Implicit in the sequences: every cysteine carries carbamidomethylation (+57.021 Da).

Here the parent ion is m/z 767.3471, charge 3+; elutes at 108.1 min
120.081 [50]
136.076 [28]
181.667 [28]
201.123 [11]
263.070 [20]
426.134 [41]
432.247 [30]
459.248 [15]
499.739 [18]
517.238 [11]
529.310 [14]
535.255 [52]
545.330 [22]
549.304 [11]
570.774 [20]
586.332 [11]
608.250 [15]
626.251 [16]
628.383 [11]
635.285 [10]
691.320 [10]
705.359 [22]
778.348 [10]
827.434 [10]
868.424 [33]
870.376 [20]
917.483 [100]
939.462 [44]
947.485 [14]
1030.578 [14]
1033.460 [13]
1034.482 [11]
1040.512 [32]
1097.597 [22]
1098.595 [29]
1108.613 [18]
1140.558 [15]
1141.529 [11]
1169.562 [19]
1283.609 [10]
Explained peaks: y4 (432.25); y5 +L (545.33); y6 +C (705.36); y7 +Y (868.42); y8 +A (939.46); y9 +T (1040.51); y10 +E (1169.56); b2 +M[Oxidation]D (263.07); b3 +Y (426.13); b5 +LS (626.25); b7 +PF (870.38); int. LS (201.12); int. PFFNE (635.29); imm(F) (120.08); imm(Y) (136.08)
Sequence: M[Oxidation]DYLSPFFNETAYCLGVEK (0.99)
Formula: C104H150N22O33S2; Calculated monoisotopic mass: 2299.0177 Da; Error: +0.8 ppm; Bonds covered: 11 of 18; Species: Mycobacterium tuberculosis; Measured neutral mass: 2299.019 Da

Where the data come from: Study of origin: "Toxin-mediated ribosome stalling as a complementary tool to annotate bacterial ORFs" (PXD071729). Sample from Mycobacterium tuberculosis H37Rv. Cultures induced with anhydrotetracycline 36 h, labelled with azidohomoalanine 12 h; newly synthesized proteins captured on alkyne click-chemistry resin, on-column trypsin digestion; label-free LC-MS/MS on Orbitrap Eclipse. Protease: trypsin. The instrument in this experiment was Orbitrap Eclipse.